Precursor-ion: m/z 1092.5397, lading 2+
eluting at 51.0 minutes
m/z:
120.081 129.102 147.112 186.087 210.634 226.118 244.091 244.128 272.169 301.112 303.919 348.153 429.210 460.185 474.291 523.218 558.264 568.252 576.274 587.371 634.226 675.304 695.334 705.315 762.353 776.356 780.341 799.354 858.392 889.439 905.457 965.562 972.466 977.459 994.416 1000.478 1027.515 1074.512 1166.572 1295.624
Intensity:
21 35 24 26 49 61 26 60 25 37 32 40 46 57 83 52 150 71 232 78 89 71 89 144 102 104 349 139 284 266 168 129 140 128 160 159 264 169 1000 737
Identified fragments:
120.081 → imm(F)
129.102 → y1-H2O+
147.112 → y1+
186.087 → b2+
244.091 → int(QD)
244.128 → int(DK)
301.112 → b3+
348.153 → int(FEA)
429.210 → b4+
460.185 → int(C(+57.02)ALD)
474.291 → y4+
558.264 → b5-H2O+
576.274 → b5+
587.371 → y5+
675.304 → b13-NH3++
705.315 → b6+
776.356 → b7+
799.354 → b15++
889.439 → b8+
1000.478 → b9-H2O+
1166.572 → y11+
1295.624 → y12+
First choice: GQDKFEAIEGGFSC(+57.02)ALDLVK (confidence 99%)
Share of listed intensity explained: 60%
Bond coverage: 11 of 19
Observed mass: 2183.065 Da
Stretches of unproven order: G1-Q2, G10-A15, D17-V19

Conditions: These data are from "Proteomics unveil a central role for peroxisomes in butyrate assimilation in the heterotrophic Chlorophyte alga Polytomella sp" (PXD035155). Species sampled: Polytomella sp. SAG 198.80. Cleaved with trypsin. Instrument used: Q Exactive HF.